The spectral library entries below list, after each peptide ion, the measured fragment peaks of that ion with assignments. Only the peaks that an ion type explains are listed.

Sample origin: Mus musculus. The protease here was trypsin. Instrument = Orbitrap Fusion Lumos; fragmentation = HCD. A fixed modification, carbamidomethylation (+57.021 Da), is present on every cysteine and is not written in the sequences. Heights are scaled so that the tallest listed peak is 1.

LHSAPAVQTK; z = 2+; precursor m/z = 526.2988
* 129.10 (0.12) (y1-H2O)
* 130.09 (0.07) (y1-NH3)
* 147.11 (0.13) (y1)
* 169.10 (0.08) (internal-AP)
* 223.16 (0.32) (a2)
* 225.10 (0.12) (internal-HS)
* 248.16 (0.19) (y2)
* 251.15 (1.00) (b2)
* 268.17 (0.10) (internal-PAV)
* 320.17 (0.11) (b3-H2O)
* 327.17 (0.10) (internal-SAPA)
* 338.18 (0.16) (b3)
* 358.21 (0.14) (y3-H2O)
* 359.19 (0.17) (y3-NH3)
* 376.22 (0.18) (y3)
* 391.21 (0.08) (b4-H2O)
* 396.22 (0.17) (internal-PAVQ)
* 409.22 (0.07) (b4)
* 460.75 (0.25) (y9-H2O++)
* 469.76 (0.40) (y9++)
* 475.29 (0.12) (y4)
* 497.27 (0.05) (internal-PAVQT)
* 517.29 (0.10) (precursor-H2O++)
* 577.31 (0.11) (b6)
* 625.37 (0.06) (y6-H2O)
* 643.38 (0.70) (y6)
* 658.37 (0.06) (b7-H2O)
* 676.38 (0.08) (b7)
* 714.41 (0.24) (y7)
* 783.43 (0.09) (y8-H2O)
* 801.44 (0.82) (y8)
Est. probability: 0.99